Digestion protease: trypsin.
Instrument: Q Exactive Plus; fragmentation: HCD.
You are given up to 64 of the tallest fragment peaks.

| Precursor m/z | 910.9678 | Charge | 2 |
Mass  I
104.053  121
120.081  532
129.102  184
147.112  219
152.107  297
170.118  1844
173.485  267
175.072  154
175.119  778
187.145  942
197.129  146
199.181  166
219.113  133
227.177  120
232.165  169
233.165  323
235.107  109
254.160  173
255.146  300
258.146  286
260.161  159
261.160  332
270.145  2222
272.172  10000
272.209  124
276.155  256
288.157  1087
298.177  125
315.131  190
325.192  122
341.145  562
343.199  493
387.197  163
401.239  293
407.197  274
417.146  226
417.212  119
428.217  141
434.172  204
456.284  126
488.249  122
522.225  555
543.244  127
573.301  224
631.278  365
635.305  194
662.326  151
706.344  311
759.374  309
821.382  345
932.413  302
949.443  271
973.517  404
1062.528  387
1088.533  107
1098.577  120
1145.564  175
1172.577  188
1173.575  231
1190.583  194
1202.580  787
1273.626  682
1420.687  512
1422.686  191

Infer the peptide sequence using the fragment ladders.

Given a precursor m/z of 910.9678 and a charge of 2+, the neutral mass equals 1819.921 Da.

The y series goes from the C-terminus, and its starting value is water plus a proton (19.018):
y1 175.119: +156.101 = R
y2 272.172: +97.053 = P
y3 387.197: +115.025 = D
y5 573.301: +186.104 = a mass that would fit S + V
y6 759.374: +186.073 = W
y ion 973.517: +214.143 = a mass that would fit L/I + T
y ion 1088.533: +115.016 = D
y ion 1145.564: +57.031 = G
y ion 1202.580: +57.016 = G
y ion 1273.626: +71.046 = A
y ion 1420.687: +147.061 = F
MH+ - last y ion: 400.24 = a gap that this step does not resolve

b ladder, read from the N-terminal end, beginning with a proton (1.007):
b2 175.072: +174.065 = tentatively S + S
b3 288.157: +113.085 = L/I
b4 401.239: +113.082 = L/I

Putting the steps together: [174.065]LLFAGGD[214.143]W[186.104]DPR. This is not a full sequence. I and L are not distinguished.

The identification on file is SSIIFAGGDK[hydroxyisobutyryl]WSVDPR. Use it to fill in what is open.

- SS: calculated 174.064, observed 174.065
- K[hydroxyisobutyryl]: calculated 214.132, observed 214.143
- SV: calculated 186.100, observed 186.104
The whole peptide comes to 1819.910 Da, against 1819.921 measured.

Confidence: 0.90
Ions assigned: 120.081 [imm F], 175.072 [b2], 175.119 [y1], 199.181 [int(II-CO)], 219.113 [int(FA)], 227.177 [int(II)], 233.165 [int(IF-CO)], 254.160 [y2-H2O], 255.146 [y2-NH3], 260.161 [a3], 261.160 [int(IF)], 270.145 [b3-H2O], 272.172 [y2], 288.157 [b3], 387.197 [y3], 401.239 [b4], 488.249 [int(K[hydroxyisobutyryl]WS)], 573.301 [y5], 759.374 [y6], 973.517 [y7], 1088.533 [y8], 1145.564 [y9], 1202.580 [y10], 1273.626 [y11], 1420.687 [y12]